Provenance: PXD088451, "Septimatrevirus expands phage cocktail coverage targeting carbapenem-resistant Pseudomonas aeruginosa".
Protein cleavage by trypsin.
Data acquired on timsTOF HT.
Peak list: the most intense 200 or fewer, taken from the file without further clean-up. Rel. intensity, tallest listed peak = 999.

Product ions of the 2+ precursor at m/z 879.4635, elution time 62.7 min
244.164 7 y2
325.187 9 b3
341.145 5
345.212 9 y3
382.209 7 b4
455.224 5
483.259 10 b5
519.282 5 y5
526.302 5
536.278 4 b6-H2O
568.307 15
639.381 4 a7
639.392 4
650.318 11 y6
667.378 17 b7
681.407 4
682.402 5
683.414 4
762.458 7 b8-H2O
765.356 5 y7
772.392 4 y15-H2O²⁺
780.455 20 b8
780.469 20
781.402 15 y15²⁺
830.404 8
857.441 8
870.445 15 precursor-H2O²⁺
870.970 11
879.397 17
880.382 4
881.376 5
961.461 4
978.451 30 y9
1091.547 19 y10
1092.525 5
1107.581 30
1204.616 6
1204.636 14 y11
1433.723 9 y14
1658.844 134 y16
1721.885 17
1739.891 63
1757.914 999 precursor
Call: VPQGTALIVNDMSSTPK 90%
Modified residues: none
Calculated monoisotopic mass: 1756.9029 Da
Precursor mass error: +5.4 ppm
Share of listed intensity explained: 85%
Backbone bonds with an ion: 13 of 16
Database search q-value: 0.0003